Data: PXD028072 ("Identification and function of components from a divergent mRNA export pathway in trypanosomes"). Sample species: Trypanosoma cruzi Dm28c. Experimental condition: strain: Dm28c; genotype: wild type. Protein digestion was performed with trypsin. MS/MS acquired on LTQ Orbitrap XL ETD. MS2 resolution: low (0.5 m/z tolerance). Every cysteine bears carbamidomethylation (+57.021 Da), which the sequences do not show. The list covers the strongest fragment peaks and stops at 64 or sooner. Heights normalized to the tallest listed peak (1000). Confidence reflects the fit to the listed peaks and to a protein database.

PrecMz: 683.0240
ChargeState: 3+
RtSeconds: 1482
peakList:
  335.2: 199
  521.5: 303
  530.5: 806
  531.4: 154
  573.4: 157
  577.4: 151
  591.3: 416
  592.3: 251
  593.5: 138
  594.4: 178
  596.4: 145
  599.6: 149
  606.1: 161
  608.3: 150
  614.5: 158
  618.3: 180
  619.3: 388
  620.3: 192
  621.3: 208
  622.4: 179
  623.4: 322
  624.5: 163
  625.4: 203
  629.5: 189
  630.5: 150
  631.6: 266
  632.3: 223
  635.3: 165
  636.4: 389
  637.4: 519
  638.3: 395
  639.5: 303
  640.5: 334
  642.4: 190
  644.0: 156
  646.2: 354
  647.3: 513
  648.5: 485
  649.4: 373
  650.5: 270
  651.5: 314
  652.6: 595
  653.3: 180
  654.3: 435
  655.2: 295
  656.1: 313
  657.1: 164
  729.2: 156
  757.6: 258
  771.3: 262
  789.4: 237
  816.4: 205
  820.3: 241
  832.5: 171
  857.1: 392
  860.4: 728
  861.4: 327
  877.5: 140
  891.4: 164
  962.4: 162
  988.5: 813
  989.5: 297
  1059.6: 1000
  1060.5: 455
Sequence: (-17.03)-QPRPEPTAKPAAANKGDTSK (secure)
Mods: cyclisation to pyroglutamate on the N-terminus
Formula: C87H143N27O30
Monoisotopic mass: 2046.0494 Da
Intensity explained: 41%
Bonds covered: 10 of 19
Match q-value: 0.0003
Species: Trypanosoma cruzi
Assignments: y11 = 1059.6; b9 = 988.5; y11²⁺ = 530.5; b8 = 860.4; y11 13C = 1060.5; b5 = 591.3; b17²⁺ = 857.1; y19³⁺ = 646.2; b8 13C = 861.4; b9 13C = 989.5; b7-H2O or b15²⁺ = 771.3; y8 = 820.3; b7 = 789.4; y3 = 335.2; y6-NH3 = 618.3; y12²⁺ = 594.4; y6 = 635.3; y9 = 891.4; y10 = 962.4; b12²⁺ = 614.5; y15²⁺ = 729.2